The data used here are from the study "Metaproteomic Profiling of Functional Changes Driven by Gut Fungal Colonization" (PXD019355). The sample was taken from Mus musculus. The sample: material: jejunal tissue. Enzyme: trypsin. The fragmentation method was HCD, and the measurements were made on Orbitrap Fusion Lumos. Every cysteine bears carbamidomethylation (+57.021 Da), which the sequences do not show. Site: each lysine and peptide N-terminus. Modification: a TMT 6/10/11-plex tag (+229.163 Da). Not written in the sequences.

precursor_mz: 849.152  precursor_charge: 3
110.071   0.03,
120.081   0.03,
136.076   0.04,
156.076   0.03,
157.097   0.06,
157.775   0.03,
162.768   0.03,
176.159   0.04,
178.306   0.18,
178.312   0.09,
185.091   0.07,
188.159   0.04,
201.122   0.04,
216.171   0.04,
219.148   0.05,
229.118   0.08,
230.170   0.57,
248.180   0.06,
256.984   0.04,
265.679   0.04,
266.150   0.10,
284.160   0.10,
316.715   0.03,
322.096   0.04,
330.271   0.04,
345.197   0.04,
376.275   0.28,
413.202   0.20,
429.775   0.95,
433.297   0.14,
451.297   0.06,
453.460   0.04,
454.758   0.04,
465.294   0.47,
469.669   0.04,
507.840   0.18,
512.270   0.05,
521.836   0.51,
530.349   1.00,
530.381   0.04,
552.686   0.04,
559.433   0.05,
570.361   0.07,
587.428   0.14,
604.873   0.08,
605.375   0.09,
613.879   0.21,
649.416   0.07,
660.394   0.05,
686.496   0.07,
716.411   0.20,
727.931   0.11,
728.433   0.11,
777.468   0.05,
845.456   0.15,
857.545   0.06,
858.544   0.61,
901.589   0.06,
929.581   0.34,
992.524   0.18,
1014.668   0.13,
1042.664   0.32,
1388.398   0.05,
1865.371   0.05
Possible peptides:
1. KVGDAIPSVEVFEGEPGK, 99%
Modified residues: only the fixed ones
Formula: C107[13C]12H192N23[15N]3O34
Calculated monoisotopic mass: 2544.4408 Da
Intensity explained: 83%
Backbone bonds with an ion: 14 of 17
Organism: Mus musculus
Cleavage: one end was not made by the enzyme
Order not fixed by the main ion series: G3-D4, V9-E10, G14-E15
Matched peaks: y1 376.275 | y2 433.297 | y3 530.349 | y3 2+ 265.679 | y5 716.411 | y6 845.456 | y7 992.524 | b1 587.428 | b2 686.496 | b4 858.544 | b4 2+ 429.775 | b5 929.581 | b5 2+ 465.294 | b6 1042.664 | b6 2+ 521.836 | b7 2+ 570.361 | b8 2+ 613.879 | b10 2+ 727.931 | b11 2+ 777.468 | b8-H2O 2+ 604.873 | a1 559.433 | a5 901.589 | a6 1014.668 | internal VG 157.097 | internal PS 185.091 | internal VE-CO 201.122 | internal VE 229.118 | internal PSV-H2O 266.150 | internal PSV 284.160 | internal PSVE 413.202 | internal PSVEV 512.270 | imm. F 120.081 | whole tag 230.170 | b8-H2O 2+ isotope 605.375 | b10 2+ isotope 728.433